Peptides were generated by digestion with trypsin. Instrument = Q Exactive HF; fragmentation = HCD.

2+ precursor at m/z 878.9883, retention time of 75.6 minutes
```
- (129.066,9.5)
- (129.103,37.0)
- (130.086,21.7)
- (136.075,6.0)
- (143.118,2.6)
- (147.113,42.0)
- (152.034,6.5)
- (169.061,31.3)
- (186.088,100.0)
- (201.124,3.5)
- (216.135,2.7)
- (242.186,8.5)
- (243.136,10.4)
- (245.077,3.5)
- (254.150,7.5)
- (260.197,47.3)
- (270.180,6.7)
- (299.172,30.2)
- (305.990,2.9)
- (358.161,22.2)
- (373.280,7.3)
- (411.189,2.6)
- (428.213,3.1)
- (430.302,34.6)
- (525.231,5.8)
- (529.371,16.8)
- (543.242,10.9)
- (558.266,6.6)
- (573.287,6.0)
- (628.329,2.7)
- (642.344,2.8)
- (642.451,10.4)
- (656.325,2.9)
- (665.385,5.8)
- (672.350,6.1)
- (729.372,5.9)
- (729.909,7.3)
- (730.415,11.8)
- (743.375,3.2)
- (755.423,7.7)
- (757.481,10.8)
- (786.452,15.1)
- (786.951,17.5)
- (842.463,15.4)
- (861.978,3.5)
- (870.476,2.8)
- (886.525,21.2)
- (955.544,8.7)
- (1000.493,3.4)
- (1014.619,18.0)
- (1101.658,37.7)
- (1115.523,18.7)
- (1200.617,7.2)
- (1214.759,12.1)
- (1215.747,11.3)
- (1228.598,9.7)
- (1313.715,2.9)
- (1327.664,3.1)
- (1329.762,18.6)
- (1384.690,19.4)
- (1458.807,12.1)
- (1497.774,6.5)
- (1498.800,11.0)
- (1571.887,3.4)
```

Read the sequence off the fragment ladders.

The precursor appears at m/z 878.9883 with charge 2+; its neutral mass is 1755.962 Da.

Reading the y ions from the C-terminus, with water plus a proton (19.018) as the start:
y1 147.113: +128.095 = K
y2 260.197: +113.084 = L/I
y3 373.280: +113.083 = L/I
y4 430.302: +57.022 = G
y5 529.371: +99.069 = V
y6 642.451: +113.080 = L/I
y7 757.481: +115.030 = D
y8 886.525: +129.044 = E
y9 1014.619: +128.094 = K
y10 1101.658: +87.039 = S
y12 1329.762: +228.104 = a gap consistent with D + L/I, or E + V, or M + P, or N + N
y13 1458.807: +129.045 = E
y14 1571.887: +113.080 = L/I
Step from the last y ion to MH+: 185.08 = a gap consistent with A + N, or G + Q

b ladder, starting at 1.007 for a proton, read from the N-terminus:
b2 186.088: +185.081 = a gap consistent with A + N, or G + Q
b3 299.172: +113.084 = L/I
b4 428.213: +129.041 = E
b5 543.242: +115.029 = D
b6 656.325: +113.083 = L/I
b(n) 1000.493: +344.168 = a gap that this step does not resolve
b(n) 1115.523: +115.030 = D
b(n) 1228.598: +113.075 = L/I
b(n) 1327.664: +99.066 = V
b(n) 1384.690: +57.026 = G
b(n) 1497.774: +113.084 = L/I
The last b ion falls 241.18 short of MH+ minus water, which corresponds to a gap consistent with K + L/I

Result: [gap 185.081]LEDLSKEDLVGLLK, incomplete where a mass is shown. Read L as L or I.

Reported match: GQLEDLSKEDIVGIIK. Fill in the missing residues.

Gap 185.081 -> GQ (185.080)
The peptide's calculated mass is 1755.962 Da.

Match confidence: 0.99
Fragment annotation: 129.103 [y1-H2O] | 130.086 [y1-NH3] | 147.113 [y1] | 169.061 [b2-NH3] | 186.088 [b2] | 201.124 [internal-LS] | 216.135 [internal-SK] | 242.186 [y2-H2O] | 243.136 [internal-LE] | 245.077 [internal-ED] | 260.197 [y2] | 270.180 [internal-IVG] | 299.172 [b3] | 358.161 [internal-LED] | 373.280 [y3] | 411.189 [b4-NH3] | 428.213 [b4] | 430.302 [y4] | 525.231 [b5-H2O] | 529.371 [y5] | 543.242 [b5] | 558.266 [b10²⁺] | 628.329 [a6] | 642.451 [y6] | 656.325 [b6] | 665.385 [y12²⁺] | 729.909 [y13²⁺] | 730.415 [y13²⁺+i] | 757.481 [y7] | 786.452 [y14²⁺] | 786.951 [y14²⁺+i] | 870.476 [parent-NH3²⁺] | 886.525 [y8] | 1000.493 [b9] | 1014.619 [y9] | 1101.658 [y10] | 1115.523 [b10] | 1200.617 [a11] | 1228.598 [b11] | 1327.664 [b12] | 1329.762 [y12] | 1384.690 [b13] | 1458.807 [y13] | 1497.774 [b14] | 1571.887 [y14]